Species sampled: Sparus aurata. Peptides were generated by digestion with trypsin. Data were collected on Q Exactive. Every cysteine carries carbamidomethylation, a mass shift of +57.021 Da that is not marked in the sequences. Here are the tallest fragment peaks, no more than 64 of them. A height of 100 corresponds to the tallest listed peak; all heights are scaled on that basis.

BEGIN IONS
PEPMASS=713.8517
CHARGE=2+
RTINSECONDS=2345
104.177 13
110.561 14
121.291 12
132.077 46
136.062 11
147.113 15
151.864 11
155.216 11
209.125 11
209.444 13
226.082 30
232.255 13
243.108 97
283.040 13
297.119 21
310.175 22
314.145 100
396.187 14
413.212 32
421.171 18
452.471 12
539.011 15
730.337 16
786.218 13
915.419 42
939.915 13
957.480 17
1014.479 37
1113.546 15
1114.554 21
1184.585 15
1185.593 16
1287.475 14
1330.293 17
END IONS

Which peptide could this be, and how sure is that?
NQAVVGQYQEYK [99%]

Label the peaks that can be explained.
{"y1": 147.113, "b2-NH3": 226.082, "b2": 243.108, "b3-NH3": 297.119, "y2": 310.175, "b3": 314.145, "b4-NH3": 396.187, "b4": 413.212, "int(YQE)": 421.171, "y5": 730.337, "y7": 915.419, "y8": 1014.479, "y9": 1113.546, "y9 iso1": 1114.554, "y10": 1184.585, "y10 iso1": 1185.593}

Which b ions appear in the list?
b2, b3 and b4.

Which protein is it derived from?
Hexose-6-phosphate dehydrogenase/glucose 1-dehydrogenase (H6PD, A0A671WC99), residues 311 to 322.